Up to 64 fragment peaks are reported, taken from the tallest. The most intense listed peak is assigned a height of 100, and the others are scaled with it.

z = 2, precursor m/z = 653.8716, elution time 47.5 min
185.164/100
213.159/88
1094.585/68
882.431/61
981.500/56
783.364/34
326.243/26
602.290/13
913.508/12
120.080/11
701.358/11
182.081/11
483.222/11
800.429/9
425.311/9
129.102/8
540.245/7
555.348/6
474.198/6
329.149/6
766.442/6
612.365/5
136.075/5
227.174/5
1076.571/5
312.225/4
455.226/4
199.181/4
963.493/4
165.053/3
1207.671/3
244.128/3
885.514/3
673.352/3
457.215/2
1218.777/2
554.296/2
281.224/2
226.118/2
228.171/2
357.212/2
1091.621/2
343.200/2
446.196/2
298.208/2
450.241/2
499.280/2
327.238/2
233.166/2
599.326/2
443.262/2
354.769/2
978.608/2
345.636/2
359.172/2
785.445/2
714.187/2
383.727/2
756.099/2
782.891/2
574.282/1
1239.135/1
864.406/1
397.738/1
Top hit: VIIVVKDGPGFY, firm, 99%
Modifications: none
Theoretical neutral mass: 1305.7333 Da
Matched intensity: 79%
Cleavages seen: 9 of 11
Protein: Trifunctional enzyme subunit alpha, mitochondrial (HADHA, P40939)
Residues: 535-546
Protein's organism: Homo sapiens
Order taken from the database: K6-D7, P9-G10
Labelled peaks: 120.080 F immonium, 136.075 Y immonium, 182.081 y1, 185.164 a2, 199.181 II-CO internal, 213.159 b2, 227.174 II internal, 228.171 VK internal, 244.128 KD internal, 312.225 IVV internal, 326.243 b3, 327.238 VVK internal, 329.149 y2, 359.172 GPGF internal, 425.311 b4, 483.222 y4, 540.245 y5, 783.364 y7, 882.431 y8, 963.493 y9-H2O, 981.500 y9, 1076.571 y10-H2O, 1094.585 y10, 1207.671 y11

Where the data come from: In terms of species, the sample is from Homo sapiens. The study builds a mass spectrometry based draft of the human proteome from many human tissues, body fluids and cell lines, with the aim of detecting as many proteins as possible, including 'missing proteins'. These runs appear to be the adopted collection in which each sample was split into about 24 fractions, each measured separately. Fragment ions were generated by HCD.